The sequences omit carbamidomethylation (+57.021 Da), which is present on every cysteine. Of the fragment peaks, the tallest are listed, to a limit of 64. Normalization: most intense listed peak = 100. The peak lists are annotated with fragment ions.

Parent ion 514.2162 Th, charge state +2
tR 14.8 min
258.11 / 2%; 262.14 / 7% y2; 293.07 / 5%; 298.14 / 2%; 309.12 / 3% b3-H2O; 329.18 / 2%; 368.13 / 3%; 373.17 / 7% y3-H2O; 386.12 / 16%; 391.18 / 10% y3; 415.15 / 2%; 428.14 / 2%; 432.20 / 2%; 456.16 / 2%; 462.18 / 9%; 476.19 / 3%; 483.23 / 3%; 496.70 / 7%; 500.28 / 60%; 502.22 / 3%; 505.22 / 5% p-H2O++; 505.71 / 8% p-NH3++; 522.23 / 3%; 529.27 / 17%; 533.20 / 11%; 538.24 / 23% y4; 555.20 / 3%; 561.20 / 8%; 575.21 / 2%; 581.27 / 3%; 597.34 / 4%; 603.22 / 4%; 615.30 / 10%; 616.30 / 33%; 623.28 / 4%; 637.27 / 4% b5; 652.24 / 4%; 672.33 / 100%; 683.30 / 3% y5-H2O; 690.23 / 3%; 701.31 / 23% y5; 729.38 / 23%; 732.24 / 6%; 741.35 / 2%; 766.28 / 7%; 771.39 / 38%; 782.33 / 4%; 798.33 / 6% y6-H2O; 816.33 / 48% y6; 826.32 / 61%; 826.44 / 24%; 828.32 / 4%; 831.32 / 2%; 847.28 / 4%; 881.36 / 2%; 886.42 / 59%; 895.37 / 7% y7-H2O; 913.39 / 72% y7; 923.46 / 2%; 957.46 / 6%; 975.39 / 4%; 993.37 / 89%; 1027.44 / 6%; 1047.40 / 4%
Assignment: NPDYFEDK
Match confidence: high
Formula: C46H62N10O17
Bonds covered: 6 of 7
Source protein: Calnexin (PDIGIT_LOCUS5204, A0A9W4U9Y6)
Taxon: Periconia digitata

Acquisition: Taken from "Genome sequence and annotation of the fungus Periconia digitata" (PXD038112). This one is from Periconia digitata. Sample details: strain: Y3 (CNCM I-4278); material: mycelium. Digestion: trypsin. MS/MS acquired on timsTOF Pro.